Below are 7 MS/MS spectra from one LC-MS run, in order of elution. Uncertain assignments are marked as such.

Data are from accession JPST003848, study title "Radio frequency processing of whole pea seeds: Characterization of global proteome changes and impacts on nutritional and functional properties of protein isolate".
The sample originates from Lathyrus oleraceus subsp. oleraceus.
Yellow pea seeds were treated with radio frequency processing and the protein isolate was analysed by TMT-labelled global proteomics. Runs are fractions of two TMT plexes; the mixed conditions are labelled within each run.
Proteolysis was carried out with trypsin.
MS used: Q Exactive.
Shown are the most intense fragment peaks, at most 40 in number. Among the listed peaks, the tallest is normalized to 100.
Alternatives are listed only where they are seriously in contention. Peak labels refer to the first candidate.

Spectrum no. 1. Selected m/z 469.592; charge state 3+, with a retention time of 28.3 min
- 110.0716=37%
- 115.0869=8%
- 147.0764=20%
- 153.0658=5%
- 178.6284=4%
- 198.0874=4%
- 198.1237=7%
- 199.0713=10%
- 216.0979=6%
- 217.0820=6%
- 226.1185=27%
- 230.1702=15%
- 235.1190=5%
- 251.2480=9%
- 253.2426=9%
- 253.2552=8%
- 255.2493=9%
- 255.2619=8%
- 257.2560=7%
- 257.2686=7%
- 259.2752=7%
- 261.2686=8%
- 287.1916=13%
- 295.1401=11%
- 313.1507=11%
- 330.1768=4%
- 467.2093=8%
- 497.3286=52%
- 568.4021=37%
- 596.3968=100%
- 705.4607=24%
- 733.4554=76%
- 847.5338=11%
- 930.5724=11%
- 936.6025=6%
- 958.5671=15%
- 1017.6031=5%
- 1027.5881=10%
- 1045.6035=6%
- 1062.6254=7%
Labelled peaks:
y1: 147.0764
b1: 287.1916
b3: 497.3286
b4: 596.3968
b5: 733.4554
b7: 958.5671
b8: 1045.6035
y2-H2O: 216.0979
y2-NH3: 217.0820
b8-H2O: 1027.5881
a4: 568.4021
a5: 705.4607
a7: 930.5724
a8: 1017.6031
int(PQ-CO): 198.1237
int(PQ): 226.1185
int(HP): 235.1190
int(PQS-H2O): 295.1401
int(PQS): 313.1507
Imm-H: 110.0716
tag ion: 230.1702
Best hit: [+229.1629]-GPLVHPQSQSQ
Reliability: 0.99

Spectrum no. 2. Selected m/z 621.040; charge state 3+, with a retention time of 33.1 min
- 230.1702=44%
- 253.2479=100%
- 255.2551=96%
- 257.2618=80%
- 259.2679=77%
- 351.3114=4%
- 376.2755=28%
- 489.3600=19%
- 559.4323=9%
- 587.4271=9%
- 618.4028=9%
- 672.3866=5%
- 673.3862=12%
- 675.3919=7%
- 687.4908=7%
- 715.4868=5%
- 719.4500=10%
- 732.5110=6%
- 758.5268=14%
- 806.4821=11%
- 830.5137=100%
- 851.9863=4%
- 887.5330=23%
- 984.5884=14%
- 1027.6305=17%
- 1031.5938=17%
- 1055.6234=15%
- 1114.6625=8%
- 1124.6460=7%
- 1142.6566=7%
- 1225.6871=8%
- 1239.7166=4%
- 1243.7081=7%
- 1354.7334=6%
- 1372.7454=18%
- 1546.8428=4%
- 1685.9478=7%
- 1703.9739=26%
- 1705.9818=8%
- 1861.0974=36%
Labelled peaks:
y1: 376.2755
y2: 489.3600
y3: 618.4028
y4: 719.4500
y5: 806.4821
y8: 1031.5938
b1: 587.4271
b2: 715.4868
b3: 830.5137
b4: 887.5330
b5: 984.5884
b6: 1055.6234
b7: 1142.6566
b8: 1243.7081
b9: 1372.7454
b7-H2O: 1124.6460
b8-H2O: 1225.6871
b9-H2O: 1354.7334
a1: 559.4323
a2: 687.4908
a6: 1027.6305
a7: 1114.6625
parent: 1861.0974
tag ion: 230.1702
Best hit: [+229.1629]-K[+229.1629]QN[+0.9840]GPASTEIK[+229.1629]
Reliability: 0.99

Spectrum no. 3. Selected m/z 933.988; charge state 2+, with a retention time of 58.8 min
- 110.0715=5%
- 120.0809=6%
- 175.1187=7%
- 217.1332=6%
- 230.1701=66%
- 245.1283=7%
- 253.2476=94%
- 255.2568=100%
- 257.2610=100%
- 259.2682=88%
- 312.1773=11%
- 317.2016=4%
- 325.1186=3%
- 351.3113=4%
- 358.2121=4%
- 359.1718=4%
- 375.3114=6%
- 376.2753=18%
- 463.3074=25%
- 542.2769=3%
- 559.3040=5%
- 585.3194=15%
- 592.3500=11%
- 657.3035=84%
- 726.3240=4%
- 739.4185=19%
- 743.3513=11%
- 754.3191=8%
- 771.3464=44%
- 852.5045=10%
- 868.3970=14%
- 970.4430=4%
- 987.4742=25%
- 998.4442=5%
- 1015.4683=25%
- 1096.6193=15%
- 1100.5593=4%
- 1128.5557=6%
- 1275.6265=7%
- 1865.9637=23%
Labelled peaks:
y1: 376.2753
y2: 463.3074
y3: 592.3500
y4: 739.4185
y5: 852.5045
y7: 1096.6193
b1: 317.2016
b3: 542.2769
b4: 657.3035
b5: 771.3464
b6: 868.3970
b7: 1015.4683
b8: 1128.5557
b9: 1275.6265
b5-NH3: 754.3191
b7-NH3: 998.4442
a5: 743.3513
a7: 987.4742
a8: 1100.5593
int(PFI): 358.2121
int(NPF): 359.1718
Imm-F: 120.0809
tag ion: 230.1701
Best hit: [+229.1629]-SD[-18.0106]QDNPFIFESK[+229.1629]
Reliability: 0.75
Not ruled out: [+229.1629]-SDQD[-18.0106]NPFIFESK[+229.1629] [0.10]
Same sequence; the site is what is uncertain.

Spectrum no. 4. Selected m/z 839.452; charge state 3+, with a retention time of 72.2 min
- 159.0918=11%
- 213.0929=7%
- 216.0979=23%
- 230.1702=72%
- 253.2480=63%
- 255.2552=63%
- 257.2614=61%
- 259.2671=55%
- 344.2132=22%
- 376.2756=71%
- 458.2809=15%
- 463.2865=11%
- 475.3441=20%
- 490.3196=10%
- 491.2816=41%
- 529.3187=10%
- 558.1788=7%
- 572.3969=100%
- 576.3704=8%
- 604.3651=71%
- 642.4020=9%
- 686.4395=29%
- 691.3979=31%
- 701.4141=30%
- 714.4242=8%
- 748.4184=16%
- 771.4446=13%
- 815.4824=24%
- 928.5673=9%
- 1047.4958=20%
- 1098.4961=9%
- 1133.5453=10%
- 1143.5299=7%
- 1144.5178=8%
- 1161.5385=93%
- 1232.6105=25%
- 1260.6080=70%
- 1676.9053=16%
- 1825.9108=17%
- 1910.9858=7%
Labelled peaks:
y1: 376.2756
y2: 475.3441
y3: 572.3969
y4: 686.4395
y5: 815.4824
y6: 928.5673
b1: 344.2132
b2: 491.2816
b3: 604.3651
b4: 691.3979
b5: 748.4184
b8: 1047.4958
b9: 1161.5385
b10: 1260.6080
b9-H2O: 1143.5299
b9-NH3: 1144.5178
a2: 463.2865
a3: 576.3704
a9: 1133.5453
a10: 1232.6105
int(SQ): 216.0979
tag ion: 230.1702
Best hit: [+229.1629]-NFLSGSD[-18.0106]DNVISQIENPVK[+229.1629]
Reliability: 0.35
Not ruled out: [+229.1629]-NFLSGSDD[-18.0106]NVISQIENPVK[+229.1629] [0.35]; [+229.1629]-NFLSGS[-18.0106]DDNVISQIENPVK[+229.1629] [0.20]
Same sequence; the site is what is uncertain.

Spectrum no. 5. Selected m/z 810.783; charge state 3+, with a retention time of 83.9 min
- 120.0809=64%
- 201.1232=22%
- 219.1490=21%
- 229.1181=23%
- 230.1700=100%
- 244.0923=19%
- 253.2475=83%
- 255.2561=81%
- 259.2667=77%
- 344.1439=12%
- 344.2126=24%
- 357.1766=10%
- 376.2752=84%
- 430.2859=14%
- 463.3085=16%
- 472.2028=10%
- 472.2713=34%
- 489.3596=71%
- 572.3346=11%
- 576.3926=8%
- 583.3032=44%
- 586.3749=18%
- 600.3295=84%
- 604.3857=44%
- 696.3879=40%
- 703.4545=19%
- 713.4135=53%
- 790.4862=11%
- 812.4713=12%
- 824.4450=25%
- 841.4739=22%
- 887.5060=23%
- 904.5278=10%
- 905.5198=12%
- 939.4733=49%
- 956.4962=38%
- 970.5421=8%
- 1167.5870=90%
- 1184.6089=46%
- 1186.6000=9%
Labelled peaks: none made
Best hit: no confident match

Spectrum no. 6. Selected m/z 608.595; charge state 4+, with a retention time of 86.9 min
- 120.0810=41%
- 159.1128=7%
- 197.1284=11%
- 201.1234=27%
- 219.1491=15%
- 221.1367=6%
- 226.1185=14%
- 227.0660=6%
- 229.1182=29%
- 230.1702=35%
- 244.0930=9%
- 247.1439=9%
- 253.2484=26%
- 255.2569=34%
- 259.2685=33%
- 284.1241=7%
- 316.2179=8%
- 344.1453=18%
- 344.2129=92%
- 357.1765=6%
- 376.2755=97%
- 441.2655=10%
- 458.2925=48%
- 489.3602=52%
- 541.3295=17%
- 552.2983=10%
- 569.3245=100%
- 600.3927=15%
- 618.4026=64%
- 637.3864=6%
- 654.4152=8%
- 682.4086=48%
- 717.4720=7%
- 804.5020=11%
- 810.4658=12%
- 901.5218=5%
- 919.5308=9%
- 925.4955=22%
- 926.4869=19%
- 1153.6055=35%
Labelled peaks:
y1: 376.2755
y2: 489.3602
y3: 618.4026
y4: 717.4720
y5: 804.5020
y6: 919.5308
b1: 344.2129
b2: 441.2655
b3: 569.3245
b4: 682.4086
b5: 810.4658
b6: 925.4955
b8: 1153.6055
y3-H2O: 600.3927
y6-H2O: 901.5218
b3-NH3: 552.2983
a1: 316.2179
a3: 541.3295
a4: 654.4152
int(DL-CO): 201.1234
int(FV-CO): 219.1491
int(PQ): 226.1185
int(DL): 229.1182
int(QD): 244.0930
int(FV): 247.1439
int(DLD): 344.1453
int(LQD): 357.1765
Imm-F: 120.0810
tag ion: 230.1702
Best hit: [+229.1629]-NPQLQDLDIFVN[+0.9840]SVEIK[+229.1629]
Reliability: 0.95

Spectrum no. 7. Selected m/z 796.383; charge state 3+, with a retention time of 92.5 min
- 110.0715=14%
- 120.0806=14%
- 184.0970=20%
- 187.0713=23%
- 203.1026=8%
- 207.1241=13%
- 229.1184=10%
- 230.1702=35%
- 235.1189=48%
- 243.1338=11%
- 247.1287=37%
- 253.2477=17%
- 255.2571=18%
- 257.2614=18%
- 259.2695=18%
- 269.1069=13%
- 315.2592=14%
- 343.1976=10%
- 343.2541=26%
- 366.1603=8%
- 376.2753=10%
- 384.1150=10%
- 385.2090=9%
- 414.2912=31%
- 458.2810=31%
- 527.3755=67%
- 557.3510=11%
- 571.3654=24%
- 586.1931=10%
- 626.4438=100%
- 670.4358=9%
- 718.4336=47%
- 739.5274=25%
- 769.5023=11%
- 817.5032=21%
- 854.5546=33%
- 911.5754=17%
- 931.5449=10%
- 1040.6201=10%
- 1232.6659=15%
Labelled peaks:
y2: 203.1026
b1: 343.2541
b2: 414.2912
b3: 527.3755
b4: 626.4438
b5: 739.5274
b6: 854.5546
b7: 911.5754
b8: 1040.6201
a1: 315.2592
int(PHM): 366.1603
int(C[+45.9877]PH): 384.1150
int(VIDG): 385.2090
Imm-H: 110.0715
tag ion: 230.1702
Best hit: [+229.1629]-IALVIDGEGELEMAC[+45.9877]PHMPS
Reliability: 0.90